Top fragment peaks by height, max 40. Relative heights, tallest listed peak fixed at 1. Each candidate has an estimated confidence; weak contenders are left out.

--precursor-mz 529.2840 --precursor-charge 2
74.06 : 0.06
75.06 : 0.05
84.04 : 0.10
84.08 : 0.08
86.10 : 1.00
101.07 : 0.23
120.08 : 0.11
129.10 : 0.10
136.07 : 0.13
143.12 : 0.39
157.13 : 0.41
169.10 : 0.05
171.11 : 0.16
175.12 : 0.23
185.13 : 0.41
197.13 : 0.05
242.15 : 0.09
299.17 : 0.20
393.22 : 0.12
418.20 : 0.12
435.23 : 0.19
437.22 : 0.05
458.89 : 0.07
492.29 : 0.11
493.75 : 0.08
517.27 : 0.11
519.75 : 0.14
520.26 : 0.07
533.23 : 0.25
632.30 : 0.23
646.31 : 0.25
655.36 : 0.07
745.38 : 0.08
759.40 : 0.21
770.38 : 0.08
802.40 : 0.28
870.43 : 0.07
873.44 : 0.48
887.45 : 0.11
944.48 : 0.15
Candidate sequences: {"GIQLIDQDR": "high"}
Modifications: none
Molecular formula: C44H76N14O16
Monoisotopic mass: 1056.5564 Da
Error: -2.8 ppm
Backbone bonds with an ion: 6 of 8
Neutral mass: 1056.553 Da
Peak annotations:
74.06 : 0.06 [unknown]
75.06 : 0.05 [unknown]
84.04 : 0.10 [Imm-Q-NH3]
84.08 : 0.08 [unknown]
86.10 : 1.00 [Imm-L/I]
101.07 : 0.23 [Imm-Q]
120.08 : 0.11 [unknown]
129.10 : 0.10 [unknown]
136.07 : 0.13 [unknown]
143.12 : 0.39 [a2]
157.13 : 0.41 [unknown]
169.10 : 0.05 [unknown]
171.11 : 0.16 [b2]
175.12 : 0.23 [y1]
185.13 : 0.41 [unknown]
197.13 : 0.05 [unknown]
242.15 : 0.09 [int(IQ)]
299.17 : 0.20 [b3]
393.22 : 0.12 [unknown]
418.20 : 0.12 [y3]
435.23 : 0.19 [y7-H2O^2]
437.22 : 0.05 [unknown]
458.89 : 0.07 [unknown]
492.29 : 0.11 [unknown]
493.75 : 0.08 [unknown]
517.27 : 0.11 [unknown]
519.75 : 0.14 [unknown]
520.26 : 0.07 [unknown]
533.23 : 0.25 [y4]
632.30 : 0.23 [unknown]
646.31 : 0.25 [y5]
655.36 : 0.07 [unknown]
745.38 : 0.08 [unknown]
759.40 : 0.21 [y6]
770.38 : 0.08 [unknown]
802.40 : 0.28 [unknown]
870.43 : 0.07 [y7-NH3]
873.44 : 0.48 [unknown]
887.45 : 0.11 [y7]
944.48 : 0.15 [unknown]

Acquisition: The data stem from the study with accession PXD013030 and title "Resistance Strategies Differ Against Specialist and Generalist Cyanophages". Cleaved with trypsin. Fragmentation: HCD; instrument: Q Exactive.